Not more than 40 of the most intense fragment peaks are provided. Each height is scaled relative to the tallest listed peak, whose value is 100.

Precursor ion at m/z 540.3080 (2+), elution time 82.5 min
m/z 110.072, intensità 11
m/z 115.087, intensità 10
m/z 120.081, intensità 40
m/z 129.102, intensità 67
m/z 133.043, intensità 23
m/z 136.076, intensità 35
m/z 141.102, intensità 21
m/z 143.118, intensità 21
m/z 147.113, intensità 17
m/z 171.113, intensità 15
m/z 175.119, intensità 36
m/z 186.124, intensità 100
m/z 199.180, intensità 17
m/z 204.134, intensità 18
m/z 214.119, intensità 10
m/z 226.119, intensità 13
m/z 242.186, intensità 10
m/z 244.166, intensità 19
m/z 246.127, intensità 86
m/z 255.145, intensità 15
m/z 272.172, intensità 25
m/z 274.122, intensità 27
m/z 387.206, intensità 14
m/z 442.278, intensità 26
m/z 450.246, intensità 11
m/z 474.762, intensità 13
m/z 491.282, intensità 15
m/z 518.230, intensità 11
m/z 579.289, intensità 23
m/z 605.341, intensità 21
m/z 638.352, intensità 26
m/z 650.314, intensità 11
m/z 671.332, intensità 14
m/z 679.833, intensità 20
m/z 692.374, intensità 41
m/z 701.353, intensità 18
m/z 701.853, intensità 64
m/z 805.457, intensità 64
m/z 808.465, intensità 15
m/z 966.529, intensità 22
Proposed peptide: IGTGLFSSLGK (confidence 99%)
Modified residues: none; Calculated mass: 1078.6023 Da; Precursor error: -0.8 ppm; Explained intensity: 35%; Bond coverage: 6 of 10; Protein's organism: Tenebrio molitor; Precursor neutral mass: 1078.601 Da
Marked peaks:
* 147.113 = y1 +K
* 204.134 = y2 +G
* 491.282 = y5 +SSL
* 638.352 = y6 +F
* 966.529 = y10
* 171.113 = b2 +IG
* 129.102 = y1-18
* 186.124 = y2-18
* 474.762 = y10-18^2
* 143.118 = a2
* 244.166 = a3
* 120.081 = imm(F)

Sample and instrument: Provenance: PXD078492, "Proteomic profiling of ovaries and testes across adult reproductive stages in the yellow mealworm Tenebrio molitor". The origin of the sample is Tenebrio molitor. The sample: material: ovary; time: 1 days post-eclosion. enzyme=trypsin. Fragmentation was carried out by HCD, with Q Exactive HF as the instrument.